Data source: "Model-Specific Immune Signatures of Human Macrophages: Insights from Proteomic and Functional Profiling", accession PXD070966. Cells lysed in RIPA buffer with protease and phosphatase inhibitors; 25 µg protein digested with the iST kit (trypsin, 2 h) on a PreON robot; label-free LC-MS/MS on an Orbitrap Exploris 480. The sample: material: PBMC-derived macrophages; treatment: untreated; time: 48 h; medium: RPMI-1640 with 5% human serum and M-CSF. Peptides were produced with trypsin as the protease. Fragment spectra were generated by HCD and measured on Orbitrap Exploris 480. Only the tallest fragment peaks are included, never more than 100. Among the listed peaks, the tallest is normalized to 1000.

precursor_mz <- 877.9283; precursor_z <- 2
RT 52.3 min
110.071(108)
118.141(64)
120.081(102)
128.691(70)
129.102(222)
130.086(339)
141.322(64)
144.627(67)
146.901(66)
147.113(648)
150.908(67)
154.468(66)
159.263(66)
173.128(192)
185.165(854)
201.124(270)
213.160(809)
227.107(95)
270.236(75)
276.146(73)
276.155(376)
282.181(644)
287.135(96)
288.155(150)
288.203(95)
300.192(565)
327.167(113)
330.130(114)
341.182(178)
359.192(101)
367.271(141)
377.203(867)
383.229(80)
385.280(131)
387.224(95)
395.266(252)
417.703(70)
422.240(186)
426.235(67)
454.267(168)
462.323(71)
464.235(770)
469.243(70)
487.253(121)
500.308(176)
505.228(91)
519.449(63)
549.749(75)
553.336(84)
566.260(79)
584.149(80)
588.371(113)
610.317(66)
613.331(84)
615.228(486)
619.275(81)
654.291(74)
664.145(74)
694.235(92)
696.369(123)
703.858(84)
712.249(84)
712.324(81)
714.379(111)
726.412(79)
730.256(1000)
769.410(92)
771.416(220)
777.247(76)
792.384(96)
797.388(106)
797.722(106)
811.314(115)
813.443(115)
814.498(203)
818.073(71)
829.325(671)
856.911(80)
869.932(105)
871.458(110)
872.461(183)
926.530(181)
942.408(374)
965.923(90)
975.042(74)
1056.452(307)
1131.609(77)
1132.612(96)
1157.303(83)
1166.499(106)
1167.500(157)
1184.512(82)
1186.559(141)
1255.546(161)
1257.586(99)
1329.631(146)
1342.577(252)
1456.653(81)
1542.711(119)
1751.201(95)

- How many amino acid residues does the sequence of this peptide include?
  Residues: 16.

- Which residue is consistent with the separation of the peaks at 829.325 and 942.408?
  With a residue mass of 113.084, leucine or isoleucine (L/I) matches the gap of 113.083.

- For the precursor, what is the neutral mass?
  1753.842 Da, obtained as 2 × (m/z − 1.00728).

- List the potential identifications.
  LVSLSAQNLVDC(+47.98)STEK (confidence 90%)

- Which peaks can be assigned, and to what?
  y1-H2O at 129.102 | y1-NH3 at 130.086 | y1 at 147.113 | SL-CO internal at 173.128 | a2 at 185.165 | SL internal at 201.124 | b2 at 213.160 | y2 at 276.155 | b3-H2O at 282.181 | SAQ internal at 287.135 | SLS internal at 288.155 | b3 at 300.192 | y3-H2O at 359.192 | y3 at 377.203 | VSLS internal at 387.224 | b4-H2O at 395.266 | y4 at 464.235 | b5 at 500.308 | b6-H2O at 553.336 | y5 at 615.228 | y11-H2O 2+ at 619.275 | y6-H2O at 712.249 | y6 at 730.256 | y7-H2O at 811.314 | b8 at 813.443 | y7 at 829.325 | b9 at 926.530 | y8 at 942.408 | y9 at 1056.452 | y10-H2O at 1166.499 | y10 at 1184.512 | y11 at 1255.546 | y12 at 1342.577

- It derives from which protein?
  Cathepsin S (CTSS, P25774), residues 159 to 174.